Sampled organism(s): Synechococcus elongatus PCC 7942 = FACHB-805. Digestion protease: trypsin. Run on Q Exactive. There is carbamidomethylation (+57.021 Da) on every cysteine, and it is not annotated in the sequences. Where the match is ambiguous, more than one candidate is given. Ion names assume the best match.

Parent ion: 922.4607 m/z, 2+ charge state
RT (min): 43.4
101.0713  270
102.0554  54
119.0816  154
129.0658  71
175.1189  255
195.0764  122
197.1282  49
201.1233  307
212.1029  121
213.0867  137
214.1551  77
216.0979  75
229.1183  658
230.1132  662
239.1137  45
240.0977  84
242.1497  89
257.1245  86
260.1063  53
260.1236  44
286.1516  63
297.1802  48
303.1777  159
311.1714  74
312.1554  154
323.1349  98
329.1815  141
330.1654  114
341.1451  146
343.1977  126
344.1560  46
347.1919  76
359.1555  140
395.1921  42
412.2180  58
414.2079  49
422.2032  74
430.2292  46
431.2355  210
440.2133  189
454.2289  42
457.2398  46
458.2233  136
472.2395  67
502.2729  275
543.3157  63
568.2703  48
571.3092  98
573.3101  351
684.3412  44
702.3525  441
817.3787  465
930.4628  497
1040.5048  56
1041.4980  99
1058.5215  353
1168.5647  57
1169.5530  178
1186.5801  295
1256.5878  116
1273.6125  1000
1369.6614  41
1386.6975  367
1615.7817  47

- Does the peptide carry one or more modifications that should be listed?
  No, there is none to report.

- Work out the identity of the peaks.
  y11 1273.6125
int TQ 230.1132
b2 229.1183
y8 930.4628
y7 817.3787
y6 702.3525
y12 1386.6975
y9 1058.5215
y5 573.3101
a2 201.1233
y10 1186.5801
y4 502.2729
Q immonium 101.0713
y1 175.1189
y3 431.2355
b4-H2O 440.2133
y10-NH3 1169.5530
y2 303.1777
b3-H2O 312.1554
int ETQ-H2O 341.1451
int QLS 329.1815
int ETQ 359.1555
b4 458.2233
int TQL 343.1977
int TQ-H2O 212.1029
y11-NH3 1256.5878
b3 330.1654
y9-NH3 1041.4980
b5 571.3092
int QL 242.1497
int QQ 257.1245
int QL-CO 214.1551
int SQ 216.0979
int QLS-H2O 311.1714
int ETQL 472.2395
a5 543.3157
y2-NH3 286.1516
y10-H2O 1168.5647
y9-H2O 1040.5048
E immonium 102.0554
y3-NH3 414.2079
int SQQ 344.1560
a4 430.2292
int QLSQ 457.2398
y6-H2O 684.3412
y12-NH3 1369.6614

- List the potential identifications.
  VETQLSQQLDEAAQQR - 0.99

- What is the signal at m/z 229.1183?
  m/z 229.1183 is due to b2, that is, the first 2 residues (VE), charge 1+.

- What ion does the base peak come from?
  Peak m/z 1273.6125 -> y11: the last 11 residues (SQQLDEAAQQR), charge 1+.

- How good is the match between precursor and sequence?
  Against the calculated m/z of 922.4609, the error is -0.2 ppm.